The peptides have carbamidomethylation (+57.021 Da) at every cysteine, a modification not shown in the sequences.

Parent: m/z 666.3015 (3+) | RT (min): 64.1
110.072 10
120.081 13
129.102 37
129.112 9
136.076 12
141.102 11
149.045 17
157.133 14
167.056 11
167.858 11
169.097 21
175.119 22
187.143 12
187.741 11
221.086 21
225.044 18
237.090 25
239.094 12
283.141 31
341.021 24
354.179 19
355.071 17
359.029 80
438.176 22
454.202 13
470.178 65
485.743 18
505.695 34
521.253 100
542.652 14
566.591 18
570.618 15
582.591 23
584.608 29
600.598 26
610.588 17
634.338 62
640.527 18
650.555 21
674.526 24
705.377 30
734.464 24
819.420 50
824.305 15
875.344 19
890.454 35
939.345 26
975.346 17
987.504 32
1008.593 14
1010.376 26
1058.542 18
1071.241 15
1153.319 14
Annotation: 175.119 y1 +R | 521.253 y4 +SVC | 634.338 y5 +I | 705.377 y6 +A | 819.420 y7 +N | 890.454 y8 +A | 987.504 y9 +P | 1058.542 y10 +A | 939.345 b7 | 470.178 b7++ | 1010.376 b8 +A | 505.695 b8++ | 485.743 y9-NH3++ | 875.344 b7-CH4SO | 141.102 int. AP-CO | 169.097 int. AP | 283.141 int. PAN | 354.179 int. APAN | 110.072 imm H
Best match: (fo)-TM(ox)HCHLDAPANAISVCR - 50%; alternatively T(fo)M(ox)HCHLDAPANAISVCR - 20%
Too few site-determining ions to place the modification firmly.
Neutral mass: 1995.883 Da

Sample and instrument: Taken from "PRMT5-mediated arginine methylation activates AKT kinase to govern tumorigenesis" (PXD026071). Organism: Homo sapiens. Conditions of this sample: strain: HEK293T; material: cells; genotype: HA-AKT1 overexpression; time: 48 h post transfection; extract: HA immunoprecipitation, AKT1 gel band. The proteins underwent trypsin digestion. These are HCD spectra acquired on Orbitrap Fusion Lumos.